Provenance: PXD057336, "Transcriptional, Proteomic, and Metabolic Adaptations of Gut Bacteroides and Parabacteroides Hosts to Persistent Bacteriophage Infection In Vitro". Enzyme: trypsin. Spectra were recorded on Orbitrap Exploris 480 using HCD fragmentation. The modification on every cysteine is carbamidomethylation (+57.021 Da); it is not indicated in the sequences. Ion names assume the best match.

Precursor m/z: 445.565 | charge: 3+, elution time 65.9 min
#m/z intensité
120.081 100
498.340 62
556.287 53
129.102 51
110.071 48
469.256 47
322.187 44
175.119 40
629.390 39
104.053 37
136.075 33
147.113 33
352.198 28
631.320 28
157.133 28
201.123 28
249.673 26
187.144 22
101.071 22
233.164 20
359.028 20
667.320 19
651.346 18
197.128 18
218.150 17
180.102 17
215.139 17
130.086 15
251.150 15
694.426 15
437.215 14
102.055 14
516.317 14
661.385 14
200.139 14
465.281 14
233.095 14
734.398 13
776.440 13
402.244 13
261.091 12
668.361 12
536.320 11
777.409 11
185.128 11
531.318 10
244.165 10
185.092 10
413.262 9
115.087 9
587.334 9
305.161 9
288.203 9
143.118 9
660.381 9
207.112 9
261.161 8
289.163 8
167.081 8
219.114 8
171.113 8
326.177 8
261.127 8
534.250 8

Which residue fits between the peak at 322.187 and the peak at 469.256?
Measured gap 147.069 versus residue mass 147.068: a match to phenylalanine (F).

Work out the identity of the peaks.
101.071 immonium Q, 110.071 immonium H, 120.081 immonium F, 175.119 y1, 187.144 a2, 197.128 b2-H2O, 215.139 b2, 305.161 y2-NH3, 322.187 y2, 326.177 b6(2+), 352.198 b3, 437.215 int(HLAD), 465.281 b4, 469.256 y3, 536.320 b5, 556.287 y4, 651.346 b6, 667.320 y5-NH3

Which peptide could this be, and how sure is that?
* TLHLADQSFFR (99%)

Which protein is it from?
Erythronate-4-phosphate dehydrogenase (pdxB, A0A6N2X0Z5, Bacteroides intestinalis), residues 186 to 196.

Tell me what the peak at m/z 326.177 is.
The signal at m/z 326.177 corresponds to b6(2+), namely the first 6 residues (TLHLAD), charge 2+.

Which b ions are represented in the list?
b2, b3, b4, b5 and b6.